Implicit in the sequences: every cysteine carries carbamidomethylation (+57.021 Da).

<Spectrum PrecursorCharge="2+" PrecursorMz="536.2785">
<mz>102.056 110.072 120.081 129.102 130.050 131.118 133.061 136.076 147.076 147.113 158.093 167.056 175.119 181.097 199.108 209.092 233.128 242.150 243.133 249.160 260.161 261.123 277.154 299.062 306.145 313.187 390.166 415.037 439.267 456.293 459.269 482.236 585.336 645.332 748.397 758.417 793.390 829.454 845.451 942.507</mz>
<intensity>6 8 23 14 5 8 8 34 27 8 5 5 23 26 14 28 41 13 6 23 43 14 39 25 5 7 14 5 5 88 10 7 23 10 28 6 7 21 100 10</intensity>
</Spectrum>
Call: EPPYEPALR (99%)
Formula: C49H74N12O15
Calculated mass: 1070.5397 Da
Source protein: U-box domain-containing protein (Tb03.25B21.20, Q57XK6)
Measured neutral mass: 1070.542 Da
Order not shown by the fragments: P6-L8
Fragment ions: 102.056 -> a1, 136.076 -> imm. Y, 158.093 -> y1-NH3, 175.119 -> y1, 199.108 -> a2, 209.092 -> b2-H2O, 233.128 -> internal PY-CO, 261.123 -> internal PY, 306.145 -> b3-H2O, 390.166 -> internal PYE, 439.267 -> y4-NH3, 456.293 -> y4, 585.336 -> y5, 748.397 -> y6, 845.451 -> y7, 942.507 -> y8

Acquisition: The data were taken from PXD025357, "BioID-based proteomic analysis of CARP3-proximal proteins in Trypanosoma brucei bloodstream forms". The sample is from Trypanosoma brucei. Experimental condition: material: cells; time: bloodstream form. Peptides were produced with trypsin as the protease. What were the spectra measured on? Q Exactive. Multiply charged fragments may be listed at their singly charged m/z, since the data were charge-deconvoluted.